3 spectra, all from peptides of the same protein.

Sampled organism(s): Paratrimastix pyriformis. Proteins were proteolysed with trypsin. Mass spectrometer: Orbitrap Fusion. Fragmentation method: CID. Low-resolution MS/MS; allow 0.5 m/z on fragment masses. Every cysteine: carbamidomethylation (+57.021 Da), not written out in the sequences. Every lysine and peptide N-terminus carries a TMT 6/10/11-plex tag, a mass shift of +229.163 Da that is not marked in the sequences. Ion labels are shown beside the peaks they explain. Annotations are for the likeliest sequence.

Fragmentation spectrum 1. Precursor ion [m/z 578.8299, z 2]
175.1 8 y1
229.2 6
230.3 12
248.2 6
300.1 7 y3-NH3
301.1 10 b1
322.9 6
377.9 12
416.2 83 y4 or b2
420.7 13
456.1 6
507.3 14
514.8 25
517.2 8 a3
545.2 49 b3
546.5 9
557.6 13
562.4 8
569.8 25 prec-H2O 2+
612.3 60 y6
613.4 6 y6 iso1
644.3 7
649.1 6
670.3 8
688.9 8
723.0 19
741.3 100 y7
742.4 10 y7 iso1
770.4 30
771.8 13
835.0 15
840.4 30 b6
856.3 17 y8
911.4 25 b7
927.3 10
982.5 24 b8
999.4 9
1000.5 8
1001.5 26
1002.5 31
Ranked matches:
1. ADEPVVAAR 99%

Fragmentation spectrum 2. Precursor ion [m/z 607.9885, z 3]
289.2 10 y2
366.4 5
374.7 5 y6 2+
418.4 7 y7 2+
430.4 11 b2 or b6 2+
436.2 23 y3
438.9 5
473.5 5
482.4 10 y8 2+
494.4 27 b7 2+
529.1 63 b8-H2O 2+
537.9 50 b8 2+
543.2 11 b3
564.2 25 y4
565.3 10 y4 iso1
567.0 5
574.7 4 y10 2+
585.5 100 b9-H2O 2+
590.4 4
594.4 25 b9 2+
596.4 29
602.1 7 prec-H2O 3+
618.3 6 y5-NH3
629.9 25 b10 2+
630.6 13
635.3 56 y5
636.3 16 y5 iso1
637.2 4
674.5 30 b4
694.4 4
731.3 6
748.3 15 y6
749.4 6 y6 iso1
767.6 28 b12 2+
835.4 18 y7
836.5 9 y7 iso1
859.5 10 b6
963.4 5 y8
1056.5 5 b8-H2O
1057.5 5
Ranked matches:
1. AELMGQQSLAQFNR 99%

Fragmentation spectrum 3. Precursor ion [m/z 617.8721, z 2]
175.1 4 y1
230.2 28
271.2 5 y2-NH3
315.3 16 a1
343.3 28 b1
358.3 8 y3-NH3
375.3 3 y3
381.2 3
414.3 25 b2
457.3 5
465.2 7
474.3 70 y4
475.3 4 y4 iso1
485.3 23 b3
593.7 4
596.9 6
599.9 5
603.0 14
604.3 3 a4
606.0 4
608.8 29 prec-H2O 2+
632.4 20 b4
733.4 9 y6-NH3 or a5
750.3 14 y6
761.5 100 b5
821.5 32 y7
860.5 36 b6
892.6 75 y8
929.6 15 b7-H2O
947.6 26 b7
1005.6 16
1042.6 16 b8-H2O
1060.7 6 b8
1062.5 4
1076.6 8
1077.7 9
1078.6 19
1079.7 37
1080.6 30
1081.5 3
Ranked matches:
1. LAAFEVSLR 99%

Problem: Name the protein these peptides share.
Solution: N-terminal acetyltransferase A complex auxiliary subunit NAA15 (PAPYR_9584, A0ABQ8UAQ7).

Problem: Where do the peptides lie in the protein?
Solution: ADEPVVAAR (472-480), LAAFEVSLR (746-754), AELMGQQSLAQFNR (809-822).

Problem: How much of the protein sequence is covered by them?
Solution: They account for 32 of the protein's 982 residues (3%).